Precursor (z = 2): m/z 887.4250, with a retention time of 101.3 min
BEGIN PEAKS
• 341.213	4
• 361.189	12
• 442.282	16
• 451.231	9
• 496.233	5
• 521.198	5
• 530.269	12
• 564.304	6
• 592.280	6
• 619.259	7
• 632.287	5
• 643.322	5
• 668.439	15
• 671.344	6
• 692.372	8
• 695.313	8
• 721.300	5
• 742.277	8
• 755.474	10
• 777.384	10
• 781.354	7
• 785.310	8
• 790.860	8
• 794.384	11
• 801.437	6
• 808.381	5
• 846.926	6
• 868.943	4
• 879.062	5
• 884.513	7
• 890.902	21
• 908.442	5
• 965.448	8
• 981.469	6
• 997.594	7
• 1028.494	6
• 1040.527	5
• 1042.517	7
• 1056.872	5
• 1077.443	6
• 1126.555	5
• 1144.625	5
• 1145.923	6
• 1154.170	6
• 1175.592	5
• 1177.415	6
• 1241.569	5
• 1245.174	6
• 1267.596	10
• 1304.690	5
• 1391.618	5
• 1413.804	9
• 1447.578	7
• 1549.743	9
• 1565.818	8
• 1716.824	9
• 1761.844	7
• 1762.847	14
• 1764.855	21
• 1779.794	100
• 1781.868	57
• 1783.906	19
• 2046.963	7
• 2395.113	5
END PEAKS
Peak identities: y3 451.23; y4 564.30; b7 721.30; y13-H2O++ 777.38; b9 981.47
Possible sequences:
  AMGIM(ox)NSFLNDIFER - fair, 70%
  AM(ox)GIMNSFLNDIFER - speculative, 15%
These differ only in where the modification sits.
Measured neutral mass: 1772.835 Da

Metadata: The sample was prepared from Homo sapiens. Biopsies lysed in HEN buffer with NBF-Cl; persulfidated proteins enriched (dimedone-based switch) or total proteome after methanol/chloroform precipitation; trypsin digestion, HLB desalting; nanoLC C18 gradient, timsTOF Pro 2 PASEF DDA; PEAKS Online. Conditions of this sample: material: esophageal biopsy. Protease for the digest: trypsin. The mass spectrometer used for acquisition was timsTOF Pro 2.